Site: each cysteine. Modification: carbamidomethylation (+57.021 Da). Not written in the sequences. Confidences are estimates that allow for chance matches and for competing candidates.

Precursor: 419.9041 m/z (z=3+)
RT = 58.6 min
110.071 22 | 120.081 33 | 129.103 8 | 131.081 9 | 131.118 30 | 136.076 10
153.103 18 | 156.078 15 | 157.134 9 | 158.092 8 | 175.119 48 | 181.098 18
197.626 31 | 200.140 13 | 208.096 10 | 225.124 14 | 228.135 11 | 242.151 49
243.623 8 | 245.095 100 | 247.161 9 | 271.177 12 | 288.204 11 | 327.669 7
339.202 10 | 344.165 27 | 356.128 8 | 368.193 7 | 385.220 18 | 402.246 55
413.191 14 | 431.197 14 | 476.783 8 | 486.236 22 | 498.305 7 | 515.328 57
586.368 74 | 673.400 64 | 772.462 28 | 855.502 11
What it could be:
#1 LQPM(+15.99)VSALNIR [98%]
PTMs: oxidation on M4 | Formula: C54H96N16O16S | Precursor error: -0.5 ppm | Explained intensity: 70% | Bond coverage: 9 of 10 | Protein match: Uromodulin (UMOD, P07911) | Organism: Homo sapiens | Measured neutral mass: 1256.690 Da | Peptide ends: one end was not made by the enzyme | Order not shown by the fragments: L1-Q2
Ion assignments: 175.119 (y1+) | 288.204 (y2+) | 402.246 (y3+) | 515.328 (y4+) | 586.368 (y5+) | 673.400 (y6+) | 772.462 (y7+) | 242.151 (b2+) | 339.202 (b3+) | 486.236 (b4+) | 158.092 (y1-NH3+) | 271.177 (y2-NH3+) | 385.220 (y3-NH3+) | 498.305 (y4-NH3+) | 855.502 (y8-CH4SO+) | 225.124 (b2-NH3+) | 200.140 (LN-CO internal) | 228.135 (LN internal) | 245.095 (PM(+15.99) internal) | 344.165 (PM(+15.99)V internal) | 431.197 (PM(+15.99)VS internal)

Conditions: Sample organism: Homo sapiens. Conditions of this sample: material: urine; method: Orbitrap Exploris 480, FAIMS 3 compensation voltages, 180 min gradient. The proteins were cleaved with trypsin. The technique used to fragment the peptides was HCD.